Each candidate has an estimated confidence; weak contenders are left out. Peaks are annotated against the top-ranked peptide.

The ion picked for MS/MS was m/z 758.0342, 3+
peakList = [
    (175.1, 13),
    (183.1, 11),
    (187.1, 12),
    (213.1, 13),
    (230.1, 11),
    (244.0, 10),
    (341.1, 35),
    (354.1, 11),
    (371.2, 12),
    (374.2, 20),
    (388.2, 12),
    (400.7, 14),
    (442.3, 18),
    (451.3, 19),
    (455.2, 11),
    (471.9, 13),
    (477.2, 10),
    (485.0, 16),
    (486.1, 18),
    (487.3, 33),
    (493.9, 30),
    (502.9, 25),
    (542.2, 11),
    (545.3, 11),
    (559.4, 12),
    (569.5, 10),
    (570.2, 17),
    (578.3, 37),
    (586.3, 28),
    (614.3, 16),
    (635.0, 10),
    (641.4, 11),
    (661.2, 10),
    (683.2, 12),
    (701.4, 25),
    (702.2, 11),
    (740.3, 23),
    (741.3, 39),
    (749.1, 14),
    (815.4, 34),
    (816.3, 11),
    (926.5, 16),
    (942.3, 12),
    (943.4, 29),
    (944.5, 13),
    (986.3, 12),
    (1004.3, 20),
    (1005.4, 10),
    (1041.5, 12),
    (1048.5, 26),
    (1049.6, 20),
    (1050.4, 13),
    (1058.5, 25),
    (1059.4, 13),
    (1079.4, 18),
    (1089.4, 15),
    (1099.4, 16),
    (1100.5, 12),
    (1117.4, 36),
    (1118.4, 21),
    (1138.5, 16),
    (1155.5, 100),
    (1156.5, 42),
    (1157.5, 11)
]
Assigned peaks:
y1: 175.1
y3: 374.2
y4: 487.3
y5: 586.3
y6: 701.4
y7: 815.4
y8: 943.4
y9: 1058.5
y10: 1155.5
y10 2+: 578.3
y11 2+: 635.0
b5: 614.3
b6 2+: 400.7
b7 2+: 451.3
b8: 1004.3
b8 2+: 502.9
b9: 1117.4
b9 2+: 559.4
y10-NH3: 1138.5
b8-H2O: 986.3
b9-H2O: 1099.4
y6 isotope: 702.2
y7 isotope: 816.3
y8 isotope: 944.5
b8 isotope: 1005.4
y9 isotope: 1059.4
b9-H2O isotope: 1100.5
b9 isotope: 1118.4
y10 isotope: 1156.5
Top hit: HPLHEWTCLPDQNDVIQAR [99%]
Theoretical neutral mass: 2271.0855 Da; Explained intensity: 56%; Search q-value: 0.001; Protein match: Nebulin (NEB, P20929); Taxon: Homo sapiens; Observed mass: 2271.081 Da; Residues whose order the peaks leave open: H1-E5, Q17-A18

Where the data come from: Species: Homo sapiens. Experimental condition: material: skeletal muscle biopsy; clinical group: healthy (no neuromuscular disorder); extract: whole tissue protein lysate, tryptic digest. The proteins had been digested by trypsin. Recorded with HCD fragmentation (instrument: Orbitrap Fusion Lumos). Expect fragment mass errors of up to 0.5 m/z.